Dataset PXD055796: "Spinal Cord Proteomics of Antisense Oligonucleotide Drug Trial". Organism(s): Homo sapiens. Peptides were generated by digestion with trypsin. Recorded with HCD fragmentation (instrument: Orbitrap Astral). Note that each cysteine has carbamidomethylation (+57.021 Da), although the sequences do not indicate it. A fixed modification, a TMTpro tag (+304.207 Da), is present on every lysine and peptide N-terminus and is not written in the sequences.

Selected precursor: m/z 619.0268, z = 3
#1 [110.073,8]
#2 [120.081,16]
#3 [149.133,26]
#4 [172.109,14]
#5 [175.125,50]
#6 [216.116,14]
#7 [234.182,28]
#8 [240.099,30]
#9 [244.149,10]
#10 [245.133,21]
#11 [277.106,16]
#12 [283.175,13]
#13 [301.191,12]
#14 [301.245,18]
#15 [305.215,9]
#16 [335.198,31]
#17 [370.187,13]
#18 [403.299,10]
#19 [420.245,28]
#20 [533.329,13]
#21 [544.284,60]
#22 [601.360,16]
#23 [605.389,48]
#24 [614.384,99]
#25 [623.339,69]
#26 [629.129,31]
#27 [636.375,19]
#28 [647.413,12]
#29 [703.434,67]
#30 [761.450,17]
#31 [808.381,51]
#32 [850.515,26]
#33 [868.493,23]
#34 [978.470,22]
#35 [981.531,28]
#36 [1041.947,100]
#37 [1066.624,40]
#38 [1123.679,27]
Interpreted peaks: 614.384 -> y2 +YK; 761.450 -> y3 +F; 420.245 -> b1 +D; 533.329 -> b2 +L; 703.434 -> b4 +LG; 850.515 -> b5 +F; 981.531 -> b6 +M; 120.081 -> Imm-F; 305.215 -> tag ion
Assignment: DLLGFMLFYK
P(correct): 99%
Lower-ranked matches: none
Error: -1.3 ppm
Bond coverage: 7 of 9
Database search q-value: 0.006
From protein: Insulin receptor (INSR, P06213)
Measured neutral mass: 1854.059 Da
Order not shown by the fragments: L3-G4, Y9-K10